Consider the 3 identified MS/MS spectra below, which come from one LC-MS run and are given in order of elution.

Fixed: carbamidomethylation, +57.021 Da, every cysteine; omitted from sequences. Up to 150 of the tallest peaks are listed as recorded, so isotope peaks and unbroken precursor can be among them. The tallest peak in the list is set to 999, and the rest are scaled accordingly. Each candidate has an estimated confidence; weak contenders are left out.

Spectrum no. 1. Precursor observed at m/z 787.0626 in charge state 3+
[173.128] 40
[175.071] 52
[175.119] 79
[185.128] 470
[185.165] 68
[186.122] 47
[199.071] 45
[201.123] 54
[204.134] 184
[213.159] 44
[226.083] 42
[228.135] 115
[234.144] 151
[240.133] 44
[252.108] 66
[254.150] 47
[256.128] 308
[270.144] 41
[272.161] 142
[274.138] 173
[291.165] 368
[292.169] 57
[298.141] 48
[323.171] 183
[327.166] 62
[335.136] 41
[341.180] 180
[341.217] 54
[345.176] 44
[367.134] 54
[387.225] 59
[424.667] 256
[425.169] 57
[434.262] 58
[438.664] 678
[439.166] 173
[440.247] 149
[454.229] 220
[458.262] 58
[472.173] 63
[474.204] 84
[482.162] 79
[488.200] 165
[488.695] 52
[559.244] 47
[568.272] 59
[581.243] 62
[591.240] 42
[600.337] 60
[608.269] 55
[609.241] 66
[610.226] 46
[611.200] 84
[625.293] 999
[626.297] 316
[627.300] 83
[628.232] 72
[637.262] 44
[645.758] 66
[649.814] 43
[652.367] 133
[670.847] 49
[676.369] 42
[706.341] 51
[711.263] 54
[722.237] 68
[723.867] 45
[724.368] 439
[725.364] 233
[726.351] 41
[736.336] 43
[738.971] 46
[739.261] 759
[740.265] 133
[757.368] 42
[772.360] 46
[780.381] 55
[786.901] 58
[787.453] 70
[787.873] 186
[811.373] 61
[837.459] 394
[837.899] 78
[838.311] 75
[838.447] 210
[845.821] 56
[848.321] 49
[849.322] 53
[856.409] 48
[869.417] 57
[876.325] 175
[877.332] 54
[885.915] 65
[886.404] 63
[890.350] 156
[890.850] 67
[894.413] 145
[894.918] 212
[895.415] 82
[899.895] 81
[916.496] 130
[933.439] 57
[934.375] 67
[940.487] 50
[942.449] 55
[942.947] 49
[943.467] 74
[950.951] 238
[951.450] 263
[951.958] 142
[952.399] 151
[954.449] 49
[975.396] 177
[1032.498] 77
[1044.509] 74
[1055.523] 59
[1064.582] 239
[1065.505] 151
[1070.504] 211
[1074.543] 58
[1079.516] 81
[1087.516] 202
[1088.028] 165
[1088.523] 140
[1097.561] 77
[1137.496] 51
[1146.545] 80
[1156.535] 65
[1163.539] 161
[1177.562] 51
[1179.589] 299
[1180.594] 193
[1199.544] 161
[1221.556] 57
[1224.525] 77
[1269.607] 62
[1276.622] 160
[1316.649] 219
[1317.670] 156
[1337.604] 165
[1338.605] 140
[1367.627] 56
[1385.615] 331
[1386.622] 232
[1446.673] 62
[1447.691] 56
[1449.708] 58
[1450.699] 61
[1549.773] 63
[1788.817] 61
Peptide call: AISSVINNNEHDGGILVGNYSGK isolated at M+1
Probability correct: 98%
PTMs: none
Calculated mass: 2357.1612 Da
Backbone bonds with an ion: 15 of 22
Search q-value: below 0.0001
Source protein: TGM1 (MEDL_25319, A0A8S3RWN7)
Measured neutral mass: 2358.166 Da (M+1 peak)
Peak annotations: b2 at 185.128 | y2-H2O at 186.122 | y2 at 204.134 | int(GGI) at 228.135 | b3-H2O at 254.150 | b3 at 272.161 | y3-NH3 at 274.138 | y3 at 291.165 | y3 iso1 at 292.169 | int(GNY) at 335.136 | b4-H2O at 341.180 | int(GGIL) at 341.217 | int(HDGG) at 367.134 | int(ISSV) at 387.225 | b5-H2O at 440.247 | y4 at 454.229 | b5 at 458.262 | y5 at 568.272 | y6-NH3 at 608.269 | y6 at 625.293 | y6 iso1 at 626.297 | y6 iso2 at 627.300 | y7-H2O at 706.341 | y7 at 724.368 | y15^2 at 780.381 | y8 at 837.459 | y17-NH3^2 at 885.915 | y17^2 at 894.413 | y17^2 iso1 at 894.918 | y17^2 iso2 at 895.415 | y18-NH3^2 at 942.449 | y18-NH3^2 iso1 at 942.947 | y18^2 at 950.951 | y18^2 iso1 at 951.450 | y18^2 iso2 at 951.958 | y11 at 1064.582 | y21^2 at 1087.516 | b11 at 1179.589 | b11 iso1 at 1180.594 | y13 at 1316.649

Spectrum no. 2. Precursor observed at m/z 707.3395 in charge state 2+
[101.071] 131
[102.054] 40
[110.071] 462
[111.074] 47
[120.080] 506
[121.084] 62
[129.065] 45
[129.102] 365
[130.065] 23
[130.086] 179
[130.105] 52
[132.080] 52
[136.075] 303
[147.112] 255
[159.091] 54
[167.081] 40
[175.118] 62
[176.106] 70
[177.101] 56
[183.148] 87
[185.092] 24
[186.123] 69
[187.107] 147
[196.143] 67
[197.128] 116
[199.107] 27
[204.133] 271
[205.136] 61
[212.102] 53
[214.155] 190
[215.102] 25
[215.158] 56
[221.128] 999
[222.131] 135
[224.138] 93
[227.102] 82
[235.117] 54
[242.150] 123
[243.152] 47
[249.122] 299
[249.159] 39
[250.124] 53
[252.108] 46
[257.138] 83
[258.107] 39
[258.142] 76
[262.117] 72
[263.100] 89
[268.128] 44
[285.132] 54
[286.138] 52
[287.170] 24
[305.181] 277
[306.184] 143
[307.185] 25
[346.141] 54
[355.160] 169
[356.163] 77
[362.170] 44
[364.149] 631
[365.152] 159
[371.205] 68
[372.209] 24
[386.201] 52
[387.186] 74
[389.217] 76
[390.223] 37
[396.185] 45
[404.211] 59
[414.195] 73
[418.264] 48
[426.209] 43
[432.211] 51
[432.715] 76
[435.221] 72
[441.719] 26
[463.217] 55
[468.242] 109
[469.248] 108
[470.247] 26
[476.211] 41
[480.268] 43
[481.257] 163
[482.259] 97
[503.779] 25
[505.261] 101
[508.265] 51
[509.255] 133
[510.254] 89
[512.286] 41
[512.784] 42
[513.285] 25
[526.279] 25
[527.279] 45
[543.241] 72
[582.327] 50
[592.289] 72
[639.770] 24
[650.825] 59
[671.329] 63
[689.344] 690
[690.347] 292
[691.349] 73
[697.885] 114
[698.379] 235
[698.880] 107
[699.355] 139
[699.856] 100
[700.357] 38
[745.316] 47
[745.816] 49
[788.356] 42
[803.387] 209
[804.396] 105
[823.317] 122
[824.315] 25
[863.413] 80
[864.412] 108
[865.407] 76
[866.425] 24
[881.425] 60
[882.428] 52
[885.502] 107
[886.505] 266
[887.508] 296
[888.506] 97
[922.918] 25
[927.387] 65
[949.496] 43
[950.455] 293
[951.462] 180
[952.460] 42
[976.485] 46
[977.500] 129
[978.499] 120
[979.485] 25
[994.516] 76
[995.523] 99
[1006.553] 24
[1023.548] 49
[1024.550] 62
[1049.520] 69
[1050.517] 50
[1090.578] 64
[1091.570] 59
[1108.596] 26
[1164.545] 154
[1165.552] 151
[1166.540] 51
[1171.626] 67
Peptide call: TFDVFNPSTQEK isolated at M+1
Probability correct: 99%
PTMs: none
Calculated mass: 1411.6620 Da
Backbone bonds with an ion: 9 of 11
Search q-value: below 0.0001
Source protein: Succinate-semialdehyde dehydrogenase (MEDL_68532, A0A8S3VKT0)
Measured neutral mass: 1412.664 Da (M+1 peak)
Peak annotations: Q immonium at 101.071 | E immonium at 102.054 | F immonium at 120.080 | F immonium iso1 at 121.084 | y1-H2O at 129.102 | y1-NH3 at 130.086 | y1-H2O iso1 at 130.105 | y1 at 147.112 | a2 at 221.128 | a2 iso1 at 222.131 | b2 at 249.122 | b2 iso1 at 250.124 | y2-H2O at 258.142 | int(PST-H2O) at 268.128 | int(PST) at 286.138 | b3-H2O at 346.141 | int(FDV) at 362.170 | b3 at 364.149 | b3 iso1 at 365.152 | y3-H2O at 386.201 | y3-NH3 at 387.186 | y3 at 404.211 | int(PSTQ) at 414.195 | a4 at 435.221 | b4 at 463.217 | int(DVFN) at 476.211 | y4 at 505.261 | int(PSTQE) at 543.241 | y5 at 592.289 | y6-H2O at 671.329 | y6 at 689.344 | y6 iso1 at 690.347 | y6 iso2 at 691.349 | y7 at 803.387 | y7 iso1 at 804.396 | y8 at 950.455 | y8 iso1 at 951.462 | y8 iso2 at 952.460 | y9 at 1049.520 | y9 iso1 at 1050.517 | y10 at 1164.545 | y10 iso1 at 1165.552

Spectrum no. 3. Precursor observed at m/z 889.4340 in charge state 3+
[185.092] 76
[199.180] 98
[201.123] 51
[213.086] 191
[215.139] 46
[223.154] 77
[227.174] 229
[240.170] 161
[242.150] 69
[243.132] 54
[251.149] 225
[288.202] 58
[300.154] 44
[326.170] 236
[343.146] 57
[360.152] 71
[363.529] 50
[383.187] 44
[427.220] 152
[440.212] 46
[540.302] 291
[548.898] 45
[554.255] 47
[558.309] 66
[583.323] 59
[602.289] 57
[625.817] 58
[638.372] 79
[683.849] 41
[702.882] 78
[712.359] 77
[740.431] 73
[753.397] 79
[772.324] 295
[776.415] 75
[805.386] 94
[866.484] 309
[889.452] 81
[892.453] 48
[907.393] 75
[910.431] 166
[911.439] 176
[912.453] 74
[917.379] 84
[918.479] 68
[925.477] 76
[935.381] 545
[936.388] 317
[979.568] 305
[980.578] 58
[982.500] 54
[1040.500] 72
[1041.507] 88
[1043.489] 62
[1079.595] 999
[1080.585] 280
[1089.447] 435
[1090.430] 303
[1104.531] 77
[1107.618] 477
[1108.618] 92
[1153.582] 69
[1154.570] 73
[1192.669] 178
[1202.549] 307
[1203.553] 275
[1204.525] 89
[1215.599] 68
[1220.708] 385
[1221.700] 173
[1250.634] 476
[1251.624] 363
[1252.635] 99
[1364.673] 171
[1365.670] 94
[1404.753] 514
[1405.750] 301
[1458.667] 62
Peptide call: HLSFGDDYPGIVNPLDNVEHIADK isolated at M+1
Probability correct: 99%
PTMs: none
Calculated mass: 2664.2820 Da
Backbone bonds with an ion: 13 of 23
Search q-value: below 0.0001
Measured neutral mass: 2665.280 Da (M+1 peak)
Peak annotations: a2 at 223.154 | b4^2 at 243.132 | b2 at 251.149 | int(IAD) at 300.154 | int(PLD) at 326.170 | int(NPLD) at 440.212 | y5 at 583.323 | y11^2 at 625.817 | y6 at 712.359 | b7 at 772.324 | a8 at 907.393 | b8-H2O at 917.379 | y8 at 925.477 | b8 at 935.381 | b8 iso1 at 936.388 | y9 at 1040.500 | y9 iso1 at 1041.507 | b10 at 1089.447 | y10 at 1153.582 | b11 at 1202.549 | b11 iso1 at 1203.553 | y11 at 1250.634 | y12 at 1364.673 | y12 iso1 at 1365.670

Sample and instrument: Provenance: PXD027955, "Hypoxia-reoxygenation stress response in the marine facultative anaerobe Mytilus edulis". The sample material stems from Mytilus edulis. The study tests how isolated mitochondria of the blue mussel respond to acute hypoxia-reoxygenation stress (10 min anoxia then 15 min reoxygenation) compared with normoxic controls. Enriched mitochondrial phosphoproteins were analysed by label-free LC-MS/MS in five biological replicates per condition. Recorded for this sample: material: digestive gland mitochondria; extract: phosphoprotein enrichment; treatment: hypoxia-reoxygenation (10 min anoxia, 15 min reoxygenation). The proteins were cleaved with trypsin. Run on Q Exactive.